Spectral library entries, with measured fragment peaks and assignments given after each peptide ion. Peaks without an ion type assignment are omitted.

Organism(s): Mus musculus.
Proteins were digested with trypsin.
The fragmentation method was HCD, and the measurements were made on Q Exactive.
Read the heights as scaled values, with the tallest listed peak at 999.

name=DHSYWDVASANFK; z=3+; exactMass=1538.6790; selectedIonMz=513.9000
|peak_mz|Height|assignment|
|---:|---:|---:|
|110.071|686|imm H|
|120.080|999|imm F|
|129.102|529|y1-H2O+|
|130.086|295|y1-NH3+|
|136.075|795|imm Y|
|147.112|494|y1+|
|159.091|547|imm W|
|251.101|420|SY internal|
|253.092|516|b2+|
|294.179|214|y2+|
|322.114|201|b3-H2O+|
|340.122|263|b3+|
|408.224|156|y3+|
|485.175|224|b4-H2O+|
|503.186|178|b4+|
|566.285|541|y5+|
|637.326|628|y6+|
|804.289|644|b6+|
Chance of being right: 0.99